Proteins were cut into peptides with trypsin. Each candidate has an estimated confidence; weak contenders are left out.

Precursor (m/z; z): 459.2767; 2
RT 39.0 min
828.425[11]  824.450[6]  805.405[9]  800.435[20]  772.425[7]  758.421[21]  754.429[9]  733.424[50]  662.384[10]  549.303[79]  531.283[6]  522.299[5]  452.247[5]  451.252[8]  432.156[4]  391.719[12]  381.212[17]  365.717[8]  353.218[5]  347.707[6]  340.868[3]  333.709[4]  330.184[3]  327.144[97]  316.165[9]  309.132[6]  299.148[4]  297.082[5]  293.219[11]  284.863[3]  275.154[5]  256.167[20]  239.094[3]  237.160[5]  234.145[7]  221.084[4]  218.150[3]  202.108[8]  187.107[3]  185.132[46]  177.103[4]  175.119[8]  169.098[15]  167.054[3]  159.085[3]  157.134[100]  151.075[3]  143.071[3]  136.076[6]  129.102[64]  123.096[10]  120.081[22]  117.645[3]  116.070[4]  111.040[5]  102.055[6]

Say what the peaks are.
  234.145 y2
  381.212 y3
  452.247 y4
  549.303 y5
  275.154 y5(2+)
  662.384 y6
  733.424 y7
  185.132 b2
  256.167 b3
  129.102 y1-H2O
  531.283 y5-H2O
  157.134 a2
  169.098 int. PA
  316.165 int. PAF
  353.218 int. ALPA
  120.081 imm. F

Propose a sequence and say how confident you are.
{"AIALPAFSK": "high, 99%"}

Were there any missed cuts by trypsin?
None were missed.

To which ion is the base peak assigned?
m/z 157.134 is identified as a2, representing the first 2 residues (AI), charge 1+, minus CO.